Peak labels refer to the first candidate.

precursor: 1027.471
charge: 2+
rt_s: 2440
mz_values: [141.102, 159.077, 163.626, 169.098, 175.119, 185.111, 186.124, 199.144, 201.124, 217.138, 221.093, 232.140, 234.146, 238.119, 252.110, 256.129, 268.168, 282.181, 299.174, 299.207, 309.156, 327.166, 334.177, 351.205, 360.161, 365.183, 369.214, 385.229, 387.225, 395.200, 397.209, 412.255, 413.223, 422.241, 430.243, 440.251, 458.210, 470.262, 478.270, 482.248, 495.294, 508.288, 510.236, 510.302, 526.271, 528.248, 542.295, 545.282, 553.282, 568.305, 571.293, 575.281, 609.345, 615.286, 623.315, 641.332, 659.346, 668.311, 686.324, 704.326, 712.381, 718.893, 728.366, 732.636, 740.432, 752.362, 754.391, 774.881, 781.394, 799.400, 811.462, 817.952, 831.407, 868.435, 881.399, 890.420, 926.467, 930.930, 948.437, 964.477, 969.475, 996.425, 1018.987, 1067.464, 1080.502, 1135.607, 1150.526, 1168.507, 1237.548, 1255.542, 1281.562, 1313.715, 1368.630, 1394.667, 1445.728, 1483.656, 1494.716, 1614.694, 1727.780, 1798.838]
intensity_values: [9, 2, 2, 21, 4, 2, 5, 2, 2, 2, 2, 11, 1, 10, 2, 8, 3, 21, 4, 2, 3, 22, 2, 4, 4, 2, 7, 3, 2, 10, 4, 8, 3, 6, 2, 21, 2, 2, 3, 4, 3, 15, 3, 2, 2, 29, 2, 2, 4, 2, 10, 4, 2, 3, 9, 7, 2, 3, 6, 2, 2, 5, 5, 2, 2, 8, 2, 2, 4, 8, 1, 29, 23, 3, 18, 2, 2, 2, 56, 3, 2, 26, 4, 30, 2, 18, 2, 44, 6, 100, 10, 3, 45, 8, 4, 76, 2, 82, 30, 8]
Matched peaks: 175.119 (y1), 232.140 (y2), 395.200 (y3), 508.288 (y4), 623.315 (y5), 752.362 (y6), 881.399 (y7), 996.425 (y8), 1067.464 (y9), 1168.507 (y10), 1255.542 (y11), 1368.630 (y12), 1483.656 (y13), 1614.694 (y14), 1727.780 (y15), 948.437 (y17^2), 159.077 (b2), 256.129 (b3), 327.166 (b4), 440.251 (b5), 571.293 (b6), 686.324 (b7), 799.400 (b8), 238.119 (b3-H2O), 309.156 (b4-H2O), 422.241 (b5-H2O), 553.282 (b6-H2O), 668.311 (b7-H2O), 781.394 (b8-H2O), 969.475 (b10-H2O), 299.174 (a4), 412.255 (a5), 141.102 (internal PA-CO), 169.098 (internal PA), 201.124 (internal LS), 221.093 (internal YG), 282.181 (internal PAL), 334.177 (internal LYG), 360.161 (internal LMD), 369.214 (internal SPAL), 413.223 (internal PALM), 528.248 (internal PALMD), 641.332 (internal PALMDL)
Proposed peptide: ASPALMDLSTADEEDLYGR
Assignment confidence: almost certain, 99%
PTMs: none; Formula: C86H136N22O34S; Bond coverage: 17 of 18; Residues whose order the peaks leave open: A1-S2

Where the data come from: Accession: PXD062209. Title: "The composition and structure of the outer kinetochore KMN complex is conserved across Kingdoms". Derived from Arabidopsis thaliana. Digestion of the proteins employed trypsin. Instrument = Q Exactive.